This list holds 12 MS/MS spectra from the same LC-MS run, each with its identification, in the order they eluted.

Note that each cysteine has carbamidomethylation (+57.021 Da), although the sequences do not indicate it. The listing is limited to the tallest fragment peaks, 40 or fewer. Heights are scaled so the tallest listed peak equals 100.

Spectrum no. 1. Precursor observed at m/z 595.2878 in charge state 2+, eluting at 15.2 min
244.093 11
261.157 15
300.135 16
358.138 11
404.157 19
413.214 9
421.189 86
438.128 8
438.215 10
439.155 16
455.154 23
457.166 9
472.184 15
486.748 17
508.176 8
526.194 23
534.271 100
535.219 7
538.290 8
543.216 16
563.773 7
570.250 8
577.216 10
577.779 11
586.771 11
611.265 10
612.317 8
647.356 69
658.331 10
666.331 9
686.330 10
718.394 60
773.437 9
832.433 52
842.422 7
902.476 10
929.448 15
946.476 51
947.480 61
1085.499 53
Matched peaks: y2 +NK 261.157; y3 +C 421.189; y4 +L 534.271; y5 +L 647.356; y6 +A 718.394; y7 +N 832.433; y8 +N 946.476; b2 +NE 244.093; b3 +N 358.138; b4 +N 472.184; b5 +A 543.216; y3-NH3 404.157; y8-NH3 929.448; b4-NH3 455.154; b5-NH3 526.194; p-NH3^2 586.771; internal NNAL 413.214; y8 M+1 947.480
Peptide: NENNALLCNK
Confidence in the match: secure, 99%
Molecular formula: C47H80N16O18S
Share of listed intensity explained: 71%
Bonds covered: 7 of 9

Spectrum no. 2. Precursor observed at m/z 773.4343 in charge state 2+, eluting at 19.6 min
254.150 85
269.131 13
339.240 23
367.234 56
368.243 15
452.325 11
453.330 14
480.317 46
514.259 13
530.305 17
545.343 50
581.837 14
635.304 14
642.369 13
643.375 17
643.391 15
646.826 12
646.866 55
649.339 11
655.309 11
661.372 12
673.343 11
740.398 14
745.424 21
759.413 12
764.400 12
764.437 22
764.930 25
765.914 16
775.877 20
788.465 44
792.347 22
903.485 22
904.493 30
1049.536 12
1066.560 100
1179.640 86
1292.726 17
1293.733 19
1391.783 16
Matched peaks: y5 545.343; y7 +KD 788.465; y8 +D 903.485; y9 +Y 1066.560; y10 +I 1179.640; y11 +I 1292.726; y11^2 646.866; y12 +V 1391.783; b3 +GPV 254.150; b4 +I 367.234; b5 +I 480.317; b6 +Y 643.375; y9-NH3 1049.536; b7-H2O 740.398; a4 339.240; a5 452.325; p-H2O^2 764.437; p-NH3^2 764.930; y11 M+1 1293.733
Peptide: GPVIIYDKDNGVKK
Confidence in the match: secure, 99%
Molecular formula: C70H116N18O21
Share of listed intensity explained: 69%
Bonds covered: 7 of 13

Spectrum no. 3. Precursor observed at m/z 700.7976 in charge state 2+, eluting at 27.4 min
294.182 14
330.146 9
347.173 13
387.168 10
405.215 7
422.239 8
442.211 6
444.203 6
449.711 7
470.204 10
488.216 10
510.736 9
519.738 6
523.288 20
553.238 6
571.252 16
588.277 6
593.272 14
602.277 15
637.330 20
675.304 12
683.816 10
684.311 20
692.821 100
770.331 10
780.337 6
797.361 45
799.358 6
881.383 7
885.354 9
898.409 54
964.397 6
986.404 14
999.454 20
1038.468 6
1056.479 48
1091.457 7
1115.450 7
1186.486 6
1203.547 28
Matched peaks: y3 +CHK 444.203; y5 +YY 770.331; y6 +D 885.354; y7 +T 986.404; y8 +E 1115.450; y9 +A 1186.486
Peptide: (ac)-ATAETDYYCHK
Confidence in the match: probable, 90%
Molecular formula: C60H85N15O22S
Share of listed intensity explained: 8%
Bonds covered: 6 of 10

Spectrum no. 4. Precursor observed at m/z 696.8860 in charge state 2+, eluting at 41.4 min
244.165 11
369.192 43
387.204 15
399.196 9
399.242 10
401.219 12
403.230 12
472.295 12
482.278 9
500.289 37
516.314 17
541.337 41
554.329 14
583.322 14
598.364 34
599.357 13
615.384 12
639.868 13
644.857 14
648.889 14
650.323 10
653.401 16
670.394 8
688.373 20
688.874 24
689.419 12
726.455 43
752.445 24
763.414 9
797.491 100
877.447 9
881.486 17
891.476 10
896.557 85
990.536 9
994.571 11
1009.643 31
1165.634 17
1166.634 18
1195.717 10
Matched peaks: y3 +QQK 403.230; y4 +L 516.314; y5 +V 615.384; y6 +H 752.445; y7 +E 881.486; y8 +L 994.571; y10 +GN 1165.634; y10^2 583.322; y11^2 +L 639.868; b4 399.196; b8 877.447; b9 +L 990.536; y5-NH3 598.364; p-NH3^2 688.373; p-NH3^2 M+1 688.874; y10 M+1 1166.634
Peptide: NLGNLEHVLQQK
Confidence in the match: secure, 99%
Molecular formula: C60H101N19O19
Share of listed intensity explained: 31%
Bonds covered: 8 of 11

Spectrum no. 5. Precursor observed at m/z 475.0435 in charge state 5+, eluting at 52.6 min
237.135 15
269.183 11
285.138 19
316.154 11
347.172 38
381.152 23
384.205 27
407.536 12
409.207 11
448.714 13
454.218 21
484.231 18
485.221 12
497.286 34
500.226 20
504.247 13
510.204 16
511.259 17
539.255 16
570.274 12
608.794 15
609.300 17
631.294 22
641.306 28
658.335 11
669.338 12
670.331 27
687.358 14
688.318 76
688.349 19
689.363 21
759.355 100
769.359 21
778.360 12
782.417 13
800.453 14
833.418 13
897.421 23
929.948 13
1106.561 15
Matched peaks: y3 +GDR 347.172; y4 +H 484.231; y5 +F 631.294; y5^2 316.154; y6 +G 688.318; y7 +A 759.355; y8^2 +H 448.714; y10 +PL 1106.561; b4 497.286; y11-H2O^2 608.794; y11-NH3^2 609.300; internal VH 237.135; internal HF 285.138; internal GDAH 381.152; internal VHF 384.205
Peptide: FLVHFIGDAHQPLHAGFHGDR
Confidence in the match: probable, 90%
Molecular formula: C110H155N33O27
Share of listed intensity explained: 52%
Bonds covered: 8 of 20

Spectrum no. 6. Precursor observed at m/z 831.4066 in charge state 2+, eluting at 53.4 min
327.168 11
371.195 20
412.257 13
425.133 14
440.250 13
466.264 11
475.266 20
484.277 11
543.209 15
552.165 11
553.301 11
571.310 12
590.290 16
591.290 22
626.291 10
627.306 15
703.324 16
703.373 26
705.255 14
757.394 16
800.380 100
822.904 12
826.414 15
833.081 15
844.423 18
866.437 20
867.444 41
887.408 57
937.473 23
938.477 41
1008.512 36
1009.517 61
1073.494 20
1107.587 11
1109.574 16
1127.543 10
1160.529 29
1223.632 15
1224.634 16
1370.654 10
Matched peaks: y7 703.324; y8 +P 800.380; y9 +S 887.408; y10 +W 1073.494; y11 +S 1160.529; b4-H2O 371.195; b5-H2O 484.277; b6-H2O 571.310; b7-H2O 757.394; b8-H2O 844.423; p-NH3^2 822.904
Peptide: STVTLSWSPPEDTGGK
Confidence in the match: probable, 90%
Molecular formula: C72H112N18O27
Share of listed intensity explained: 36%
Bonds covered: 5 of 15

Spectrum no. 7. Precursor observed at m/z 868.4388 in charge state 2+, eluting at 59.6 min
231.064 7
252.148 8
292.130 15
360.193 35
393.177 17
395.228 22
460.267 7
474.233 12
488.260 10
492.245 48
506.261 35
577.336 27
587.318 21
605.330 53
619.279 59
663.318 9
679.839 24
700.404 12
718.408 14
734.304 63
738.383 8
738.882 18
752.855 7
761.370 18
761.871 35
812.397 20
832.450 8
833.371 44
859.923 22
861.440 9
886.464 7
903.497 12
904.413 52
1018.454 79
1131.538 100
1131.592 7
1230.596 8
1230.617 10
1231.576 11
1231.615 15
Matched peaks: y4 619.279; y5 +D 734.304; y6 +V 833.371; y7 +A 904.413; y8 +N 1018.454; y9 +L 1131.538; y10 +V 1230.596; y11^2 +Q 679.839; y12^2 +Y 761.370; b4 506.261; b5 +V 605.330; b6 +L 718.408; b7 +N 832.450; b8 +A 903.497; y12-NH3^2 752.855; b3-H2O 360.193; b5-H2O 587.318; b6-H2O 700.404; b8-NH3 886.464; a5 577.336; p-NH3^2 859.923; internal YQ 292.130; internal TYQ 393.177; internal TYQV 492.245
Peptide: ITYQVLNAVDFCHR
Confidence in the match: secure, 99%
Molecular formula: C77H118N22O22S
Share of listed intensity explained: 79%
Bonds covered: 9 of 13

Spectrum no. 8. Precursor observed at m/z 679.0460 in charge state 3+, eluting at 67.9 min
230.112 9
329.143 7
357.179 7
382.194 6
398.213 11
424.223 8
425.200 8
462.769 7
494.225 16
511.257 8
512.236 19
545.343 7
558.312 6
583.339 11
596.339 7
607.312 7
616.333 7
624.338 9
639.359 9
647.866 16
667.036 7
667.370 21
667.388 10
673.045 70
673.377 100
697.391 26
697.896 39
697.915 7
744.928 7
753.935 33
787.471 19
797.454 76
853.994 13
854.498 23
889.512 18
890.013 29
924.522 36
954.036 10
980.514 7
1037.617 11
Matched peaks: y4 545.343; y6 +EL 787.471; y7 +H 924.522; y7^2 462.769; y8 +I 1037.617; y9^2 +Q 583.339; y10^2 +E 647.866; y11^2 +V 697.391; y12^2 +L 753.935; y13^2 +S 797.454; y14^2 +L 853.994; y15^2 +A 889.512; y16^2 +E 954.036; b3 +QEA 329.143; y12-H2O^2 744.928; b4-H2O 424.223; b4-NH3 425.200; b5-H2O 511.257; b5-NH3 512.236; b6-H2O 624.338; b9-H2O 980.514; a2 230.112; p-H2O^3 673.045; p-NH3^3 673.377; internal VEQ 357.179; y11^2 M+1 697.896; y14^2 M+1 854.498; y15^2 M+1 890.013
Peptide: QEALSLVEQIHELELKR
Confidence in the match: secure, 99%
Molecular formula: C89H151N25O29
Share of listed intensity explained: 85%
Bonds covered: 12 of 16

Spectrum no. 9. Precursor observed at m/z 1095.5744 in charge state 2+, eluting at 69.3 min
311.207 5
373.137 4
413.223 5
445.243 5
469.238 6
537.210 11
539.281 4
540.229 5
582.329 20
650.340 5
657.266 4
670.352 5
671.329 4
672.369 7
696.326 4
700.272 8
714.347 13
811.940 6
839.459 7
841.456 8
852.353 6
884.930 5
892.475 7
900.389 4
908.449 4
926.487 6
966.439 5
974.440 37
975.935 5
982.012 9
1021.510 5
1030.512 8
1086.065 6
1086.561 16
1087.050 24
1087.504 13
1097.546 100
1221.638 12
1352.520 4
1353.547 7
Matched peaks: y7 892.475; y8 +E 1021.510; y10 +SL 1221.638; y16^2 982.012; b7 841.456; b12^2 714.347; b6-NH3 696.326; p-H2O^2 1086.561; p-NH3^2 1087.050; internal ENE 373.137
Peptide: VQLENEKQSLEEEINFLK
Confidence in the match: probable, 90%
Molecular formula: C96H156N24O34
Share of listed intensity explained: 24%
Bonds covered: 6 of 17
Probable co-eluting peptide: SGVPAGISGLSSYDSLYCDSR (2+), giving b6 469.238; y4 537.210; y5 700.272; b10 839.459; y7 900.389

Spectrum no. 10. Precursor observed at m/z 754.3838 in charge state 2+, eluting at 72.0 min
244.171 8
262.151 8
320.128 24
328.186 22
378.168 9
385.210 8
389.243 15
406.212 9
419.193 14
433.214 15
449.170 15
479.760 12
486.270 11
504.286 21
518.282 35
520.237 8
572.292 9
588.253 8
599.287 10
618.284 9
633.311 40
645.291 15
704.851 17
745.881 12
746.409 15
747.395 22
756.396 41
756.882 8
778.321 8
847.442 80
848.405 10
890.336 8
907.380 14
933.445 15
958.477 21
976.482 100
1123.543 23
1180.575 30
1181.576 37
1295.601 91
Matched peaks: y3 +LEK 389.243; y4 +E 518.282; y5 +D 633.311; y7 +TL 847.442; y8 +E 976.482; y9 +F 1123.543; y10 +G 1180.575; y11 +D 1295.601; y12^2 +I 704.851; b3 +VID 328.186; b4 +G 385.210; y8-H2O 958.477; internal FET 378.168; internal DGFE 449.170; y10 M+1 1181.576
Peptide: VIDGFETLDELEK
Confidence in the match: secure, 99%
Molecular formula: C67H106N14O25
Share of listed intensity explained: 62%
Bonds covered: 9 of 12

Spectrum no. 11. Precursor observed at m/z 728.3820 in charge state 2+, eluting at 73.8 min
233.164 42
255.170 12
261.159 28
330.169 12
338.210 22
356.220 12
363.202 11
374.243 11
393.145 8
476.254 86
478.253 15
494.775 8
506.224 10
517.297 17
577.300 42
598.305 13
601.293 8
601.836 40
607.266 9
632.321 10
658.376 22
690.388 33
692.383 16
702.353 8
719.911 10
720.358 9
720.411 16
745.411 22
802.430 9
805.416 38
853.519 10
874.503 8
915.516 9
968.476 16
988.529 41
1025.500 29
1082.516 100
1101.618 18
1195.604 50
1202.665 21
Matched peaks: y4 476.254; y5 +T 577.300; y6 +L 690.388; y7 +D 805.416; y8 +Y 968.476; y9 +G 1025.500; y10 +G 1082.516; y11 +L 1195.604; y11^2 598.305; b2 +LF 261.159; b3 +L 374.243; a2 233.164; internal DLT 330.169
Peptide: LFLGGYDLTPTMK
Confidence in the match: secure, 99%
Molecular formula: C68H106N14O19S
Share of listed intensity explained: 55%
Bonds covered: 8 of 12

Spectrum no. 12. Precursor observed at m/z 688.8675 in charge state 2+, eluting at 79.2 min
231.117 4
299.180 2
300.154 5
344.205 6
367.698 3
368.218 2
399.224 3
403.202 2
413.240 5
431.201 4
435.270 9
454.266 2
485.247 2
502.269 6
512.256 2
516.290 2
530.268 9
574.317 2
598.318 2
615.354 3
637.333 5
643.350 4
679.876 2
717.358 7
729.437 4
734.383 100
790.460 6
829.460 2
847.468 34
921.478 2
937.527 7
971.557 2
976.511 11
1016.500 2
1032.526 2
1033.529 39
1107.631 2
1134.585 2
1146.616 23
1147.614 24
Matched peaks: y3 +FLR 435.270; y5 +SD 637.333; y6 +P 734.383; y6^2 367.698; y7 +L 847.468; y8 +E 976.511; y9 +G 1033.529; y10 +L 1146.616; b2 +VM 231.117; b3 +L 344.205; b5 +GE 530.268; b6 +L 643.350; y6-NH3 717.358; y7-H2O 829.460; y9-NH3 1016.500; b5-H2O 512.256; a5 502.269; a6 615.354; internal LGE 300.154; internal LGEL 413.240; y10 M+1 1147.614
Peptide: VMLGELPSDFLR
Confidence in the match: secure, 99%
Molecular formula: C62H101N15O18S
Share of listed intensity explained: 85%
Bonds covered: 7 of 11

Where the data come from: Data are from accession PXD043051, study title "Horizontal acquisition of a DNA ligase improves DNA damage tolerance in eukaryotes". The origin of the sample is Adineta vaga. Bdelloid rotifer Adineta vaga was exposed to X-ray radiation and its soluble proteome was compared with non-irradiated animals at several times after irradiation. The aim was to find proteins induced by ionizing radiation, such as a horizontally acquired DNA ligase. Conditions of this sample: material: whole animal soluble protein extract. The digest was prepared with trypsin. Instrument | timsTOF Pro.